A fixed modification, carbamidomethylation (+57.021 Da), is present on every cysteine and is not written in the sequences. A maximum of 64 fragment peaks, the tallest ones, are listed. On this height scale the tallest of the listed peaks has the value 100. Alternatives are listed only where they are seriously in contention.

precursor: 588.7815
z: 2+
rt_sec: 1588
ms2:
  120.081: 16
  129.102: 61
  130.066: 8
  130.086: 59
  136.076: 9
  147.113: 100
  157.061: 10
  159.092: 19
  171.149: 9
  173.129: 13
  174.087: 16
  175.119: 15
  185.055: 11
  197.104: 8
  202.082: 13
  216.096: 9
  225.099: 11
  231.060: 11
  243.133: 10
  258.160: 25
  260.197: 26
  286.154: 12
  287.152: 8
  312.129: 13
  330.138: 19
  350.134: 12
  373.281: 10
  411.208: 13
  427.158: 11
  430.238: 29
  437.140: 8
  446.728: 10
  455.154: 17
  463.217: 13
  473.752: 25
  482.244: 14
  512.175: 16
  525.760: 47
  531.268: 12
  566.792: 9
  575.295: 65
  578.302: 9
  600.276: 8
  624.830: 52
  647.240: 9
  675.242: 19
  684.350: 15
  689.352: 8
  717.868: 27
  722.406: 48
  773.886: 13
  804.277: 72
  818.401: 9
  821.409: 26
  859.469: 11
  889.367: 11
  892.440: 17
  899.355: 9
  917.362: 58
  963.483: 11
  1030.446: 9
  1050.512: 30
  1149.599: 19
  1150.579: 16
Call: DDSHGYELIK
P(correct): 99%
PTMs: none; Elemental formula: C51H77N13O19; Cleavages seen: 9 of 9; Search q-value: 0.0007; Protein: Transcriptional regulator YqjI (yqjI, P64588); Location: 74-83; Order not fixed by the main ion series: none
What each peak is:
m/z 129.102: y1-H2O
m/z 130.086: y1-NH3
m/z 136.076: Y immonium
m/z 147.113: y1
m/z 197.104: internal SH-CO
m/z 225.099: internal SH
m/z 231.060: b2
m/z 243.133: internal EL
m/z 260.197: y2
m/z 350.134: internal GYE
m/z 373.281: y3
m/z 427.158: a4
m/z 430.238: y7^2+
m/z 437.140: b4-H2O
m/z 455.154: b4
m/z 463.217: internal GYEL
m/z 473.752: y8^2+
m/z 512.175: b5
m/z 531.268: y9^2+
m/z 647.240: a6
m/z 675.242: b6
m/z 722.406: y6
m/z 804.277: b7
m/z 859.469: y7
m/z 889.367: a8
m/z 899.355: b8-H2O
m/z 917.362: b8
m/z 1030.446: b9

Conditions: Species in the dataset: Escherichia coli and Saccharomyces cerevisiae. Sample details: material: recombinant Trx-Pol32 RBM (aa 248-264) fusion protein expressed in E. coli; treatment: in vitro kinase reaction with TAP-tagged Rim11. Digestion enzyme: trypsin. Instrument and fragmentation method: Orbitrap Exploris 480, HCD.